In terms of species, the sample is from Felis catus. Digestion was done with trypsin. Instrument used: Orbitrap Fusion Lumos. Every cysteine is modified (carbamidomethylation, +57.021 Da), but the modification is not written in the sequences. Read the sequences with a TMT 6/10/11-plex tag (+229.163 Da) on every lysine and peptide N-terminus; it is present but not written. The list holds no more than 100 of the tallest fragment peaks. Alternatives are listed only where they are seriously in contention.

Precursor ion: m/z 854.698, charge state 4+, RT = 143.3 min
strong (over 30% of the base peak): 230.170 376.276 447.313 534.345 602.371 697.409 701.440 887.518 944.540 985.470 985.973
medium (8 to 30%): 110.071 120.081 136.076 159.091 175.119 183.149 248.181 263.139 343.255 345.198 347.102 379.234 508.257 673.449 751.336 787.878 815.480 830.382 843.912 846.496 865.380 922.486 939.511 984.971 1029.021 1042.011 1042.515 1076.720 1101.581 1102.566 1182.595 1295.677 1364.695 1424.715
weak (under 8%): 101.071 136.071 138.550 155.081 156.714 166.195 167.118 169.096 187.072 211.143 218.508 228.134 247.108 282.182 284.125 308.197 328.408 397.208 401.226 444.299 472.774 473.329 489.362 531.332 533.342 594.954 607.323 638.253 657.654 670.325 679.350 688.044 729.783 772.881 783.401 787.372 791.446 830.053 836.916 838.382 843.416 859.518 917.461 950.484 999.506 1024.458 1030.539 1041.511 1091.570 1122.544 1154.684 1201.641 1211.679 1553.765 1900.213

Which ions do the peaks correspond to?
376.276 [y(1)] | 447.313 [y(2)] | 534.345 [y(3)] | 697.409 [y(4)] | 939.511 [y(6)] | 1295.677 [y(10)] | 1424.715 [y(11)] | 343.255 [b(1)] | 444.299 [b(2)] | 531.332 [b(3)] | 602.371 [b(4)] | 701.440 [b(5)] | 887.518 [b(6)] | 944.540 [b(7)] | 1154.684 [b(9)] | 1182.595 [b(21)++] | 922.486 [y(6)-NH3] | 772.881 [y(12)-NH3++] | 836.916 [y(14)-NH3++] | 1122.544 [y(19)-H2O++] | 673.449 [a(5)] | 859.518 [a(6)] | 155.081 [internal GP] | 183.149 [internal PL-CO] | 187.072 [internal GE] | 211.143 [internal PL] | 228.134 [internal LN] | 347.102 [internal GEC] | 397.208 [internal PLGE] | 670.325 [internal PLGECI] | 101.071 [immonium Q] | 110.071 [immonium H] | 136.076 [immonium Y] | 159.091 [immonium W] | 230.170 [whole tag]

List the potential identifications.
#1 ITSAVWGPLGECIIAGHEGGELNQYSAK - 99%

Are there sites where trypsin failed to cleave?
No site was missed.